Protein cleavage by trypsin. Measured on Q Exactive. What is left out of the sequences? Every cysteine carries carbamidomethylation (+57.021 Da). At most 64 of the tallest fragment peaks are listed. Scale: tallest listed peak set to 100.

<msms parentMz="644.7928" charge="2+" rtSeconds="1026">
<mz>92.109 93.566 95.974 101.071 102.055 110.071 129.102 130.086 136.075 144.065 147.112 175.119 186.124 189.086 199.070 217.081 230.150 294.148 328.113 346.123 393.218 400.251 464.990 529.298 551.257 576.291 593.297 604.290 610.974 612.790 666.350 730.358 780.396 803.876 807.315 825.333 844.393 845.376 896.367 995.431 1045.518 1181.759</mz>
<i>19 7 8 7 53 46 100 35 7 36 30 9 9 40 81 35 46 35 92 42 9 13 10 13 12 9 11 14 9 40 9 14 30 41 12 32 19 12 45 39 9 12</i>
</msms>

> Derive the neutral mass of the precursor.
The m/z less the proton mass (1.00728), all multiplied by 2, is 1287.571 Da.

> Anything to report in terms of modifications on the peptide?
Yes, the peptide carries oxidation on M10.

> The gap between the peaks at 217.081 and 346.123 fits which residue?
Measured gap 129.042 versus residue mass 129.043: a match to glutamate (E).

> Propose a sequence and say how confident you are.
{"DTEVNHEAVM[+15.9949]K": "99%"}

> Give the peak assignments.
m/z 102.055: immonium E
m/z 110.071: immonium H
m/z 129.102: y1-H2O
m/z 130.086: y1-NH3
m/z 147.112: y1
m/z 189.086: a2
m/z 199.070: b2-H2O
m/z 217.081: b2
m/z 230.150: y2-CH4SO
m/z 294.148: y2
m/z 328.113: b3-H2O
m/z 346.123: b3
m/z 393.218: y3
m/z 400.251: y4-CH4SO
m/z 529.298: y5-CH4SO
m/z 593.297: y5
m/z 612.790: precursor-CH4SO^2+
m/z 666.350: y6-CH4SO
m/z 730.358: y6
m/z 780.396: y7-CH4SO
m/z 807.315: b7-H2O
m/z 825.333: b7
m/z 844.393: y7
m/z 896.367: b8
m/z 995.431: b9

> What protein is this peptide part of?
Eukaryotic translation initiation factor 3 subunit C (MEDL_54855, A0A8S3UKB2), residues 232 to 242.

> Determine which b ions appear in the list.
b2, b3, b7, b8 and b9.